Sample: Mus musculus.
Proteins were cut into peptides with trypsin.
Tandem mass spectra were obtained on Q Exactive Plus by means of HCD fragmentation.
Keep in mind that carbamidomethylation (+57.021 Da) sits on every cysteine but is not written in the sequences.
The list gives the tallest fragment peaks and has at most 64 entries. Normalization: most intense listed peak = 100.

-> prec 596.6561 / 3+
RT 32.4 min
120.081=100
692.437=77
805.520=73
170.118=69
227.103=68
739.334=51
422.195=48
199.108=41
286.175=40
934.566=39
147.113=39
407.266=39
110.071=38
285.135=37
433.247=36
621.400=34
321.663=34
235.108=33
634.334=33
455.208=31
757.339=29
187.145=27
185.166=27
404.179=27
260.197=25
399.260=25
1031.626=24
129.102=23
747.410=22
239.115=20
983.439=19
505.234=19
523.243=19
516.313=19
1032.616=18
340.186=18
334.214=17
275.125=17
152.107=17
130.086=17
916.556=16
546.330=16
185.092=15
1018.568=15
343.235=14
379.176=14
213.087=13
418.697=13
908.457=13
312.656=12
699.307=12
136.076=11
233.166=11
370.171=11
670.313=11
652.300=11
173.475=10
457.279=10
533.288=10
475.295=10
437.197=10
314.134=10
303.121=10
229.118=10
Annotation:
m/z 110.071: H immonium
m/z 120.081: F immonium
m/z 129.102: y1-H2O
m/z 130.086: y1-NH3
m/z 147.113: y1
m/z 185.092: internal SP
m/z 199.108: internal PE-CO
m/z 227.103: internal PE
m/z 235.108: internal FS
m/z 239.115: internal HT
m/z 260.197: y2
m/z 275.125: internal HH
m/z 285.135: b2
m/z 286.175: internal AK[hydroxyisobutyryl]
m/z 314.134: internal SPE
m/z 340.186: internal PEI
m/z 370.171: b6-H2O++
m/z 379.176: b6++
m/z 399.260: internal IAK[hydroxyisobutyryl]
m/z 407.266: y3
m/z 418.697: b7-H2O++
m/z 422.195: b3
m/z 433.247: internal AK[hydroxyisobutyryl]F
m/z 475.295: internal K[hydroxyisobutyryl]FL
m/z 505.234: b4-H2O
m/z 516.313: y8++
m/z 523.243: b4
m/z 546.330: internal IAK[hydroxyisobutyryl]F
m/z 621.400: y4
m/z 652.300: b5-H2O
m/z 670.313: b5
m/z 692.437: y5
m/z 739.334: b6-H2O
m/z 757.339: b6
m/z 805.520: y6
m/z 916.556: y7-H2O
m/z 934.566: y7
m/z 983.439: b8
m/z 1031.626: y8
Interpretation: FHHTFSPEIAK[hydroxyisobutyryl]FLK, probability 0.90
Elemental formula: C87H126N20O21
Theoretical neutral mass: 1786.9406 Da
Backbone bonds with an ion: 12 of 13
Measured neutral mass: 1786.946 Da
Residues the ladder does not order: F1-H2